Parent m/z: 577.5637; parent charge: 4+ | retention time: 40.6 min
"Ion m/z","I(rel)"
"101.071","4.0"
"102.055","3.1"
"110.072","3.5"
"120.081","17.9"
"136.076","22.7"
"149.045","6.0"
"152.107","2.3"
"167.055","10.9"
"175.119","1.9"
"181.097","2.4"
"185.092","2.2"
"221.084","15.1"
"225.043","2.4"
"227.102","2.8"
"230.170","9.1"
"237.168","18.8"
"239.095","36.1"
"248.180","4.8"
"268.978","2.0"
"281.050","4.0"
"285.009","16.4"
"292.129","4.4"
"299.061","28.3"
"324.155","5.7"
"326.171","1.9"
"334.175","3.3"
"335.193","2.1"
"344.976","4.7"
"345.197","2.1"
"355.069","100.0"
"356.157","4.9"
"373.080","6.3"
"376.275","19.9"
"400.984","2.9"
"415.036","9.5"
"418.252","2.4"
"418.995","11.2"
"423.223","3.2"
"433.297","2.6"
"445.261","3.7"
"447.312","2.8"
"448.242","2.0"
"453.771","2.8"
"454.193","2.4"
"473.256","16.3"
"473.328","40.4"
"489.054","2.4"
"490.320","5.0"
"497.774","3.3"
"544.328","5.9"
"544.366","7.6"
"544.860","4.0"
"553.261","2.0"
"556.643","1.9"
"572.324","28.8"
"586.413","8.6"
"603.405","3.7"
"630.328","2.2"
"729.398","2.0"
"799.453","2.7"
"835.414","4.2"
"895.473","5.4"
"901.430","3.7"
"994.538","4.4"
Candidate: (+229.16)-DQVPPEVFTTEYQAPK(+229.16)
Est. probability: 99%
Competing matches: none found
Formula: C100[13C]8H165N21[15N]2O32 | Monoisotopic mass: 2306.2200 Da | Error: +2.5 ppm | Matched intensity: 39% | Measured neutral mass: 2306.226 Da | Residues the ladder does not order: P4-E6, F8-Q13
Annotation:
376.275 → y1
473.328 → y2
237.168 → y2++
544.366 → y3
345.197 → b1
473.256 → b2
572.324 → b3
895.473 → b6
994.538 → b7
445.261 → a2
544.328 → a3
324.155 → internal PPE
326.171 → internal PEV
423.223 → internal VPPE
101.071 → Imm-Q
102.055 → Imm-E
120.081 → Imm-F
136.076 → Imm-Y
230.170 → whole tag

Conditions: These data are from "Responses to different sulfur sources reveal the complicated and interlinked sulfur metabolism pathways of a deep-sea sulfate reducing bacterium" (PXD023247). organism=Oceanidesulfovibrio marinus. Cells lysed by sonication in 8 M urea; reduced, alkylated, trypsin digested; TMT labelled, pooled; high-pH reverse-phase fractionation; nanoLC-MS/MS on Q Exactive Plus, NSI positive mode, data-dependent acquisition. Digestion of the proteins employed trypsin. Instrument = Q Exactive Plus; fragmentation = HCD.